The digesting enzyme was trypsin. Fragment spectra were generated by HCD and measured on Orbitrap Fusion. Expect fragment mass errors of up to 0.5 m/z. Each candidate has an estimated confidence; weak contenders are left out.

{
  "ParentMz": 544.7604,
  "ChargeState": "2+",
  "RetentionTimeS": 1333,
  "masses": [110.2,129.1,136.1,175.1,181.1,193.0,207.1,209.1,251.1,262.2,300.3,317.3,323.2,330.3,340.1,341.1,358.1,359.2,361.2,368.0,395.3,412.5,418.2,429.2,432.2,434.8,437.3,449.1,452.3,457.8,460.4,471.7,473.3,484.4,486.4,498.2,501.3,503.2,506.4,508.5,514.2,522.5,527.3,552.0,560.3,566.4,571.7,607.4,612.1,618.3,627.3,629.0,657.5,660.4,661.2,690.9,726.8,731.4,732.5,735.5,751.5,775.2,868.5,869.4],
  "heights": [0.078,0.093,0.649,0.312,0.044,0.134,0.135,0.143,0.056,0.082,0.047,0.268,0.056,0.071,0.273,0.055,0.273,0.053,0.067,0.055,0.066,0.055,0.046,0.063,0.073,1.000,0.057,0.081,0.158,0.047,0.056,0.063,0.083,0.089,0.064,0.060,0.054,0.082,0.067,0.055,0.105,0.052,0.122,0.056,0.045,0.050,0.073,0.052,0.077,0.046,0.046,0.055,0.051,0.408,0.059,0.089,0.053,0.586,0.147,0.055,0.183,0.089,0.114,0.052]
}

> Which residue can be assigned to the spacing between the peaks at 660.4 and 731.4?
Observed 71.0, residue mass 71.0, matched to alanine (A).

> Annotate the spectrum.
434.8 (y8++), 136.1 (Y immonium), 731.4 (y7), 660.4 (y6), 175.1 (y1), 340.1 (b3-H2O), 358.1 (b3), 317.3 (y3), 732.5 (y7 13C), 193.0 (a2), 527.3 (y5-H2O), 868.5 (y8), 110.2 (H immonium), 432.2 (y4), 330.3 (a3), 429.2 (b4), 661.2 (y6 13C), 359.2 (b3 13C), 869.4 (y8 13C), 657.5 (b6), 300.3 (y3-NH3)

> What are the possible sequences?
GYHADLDAAR, 99%

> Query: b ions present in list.
b3, b4 and b6.

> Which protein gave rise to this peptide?
ArsR family transcriptional regulator (HKX05_03155, A0A147J149, Sphingomonas sanguinis), residues 51 to 60.

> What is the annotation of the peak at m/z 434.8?
At m/z 434.8 the ion is y8++, which denotes the last 8 residues (HADLDAAR), charge 2+.

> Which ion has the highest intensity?
Ion y8++ is the peak at m/z 434.8: the last 8 residues (HADLDAAR), charge 2+.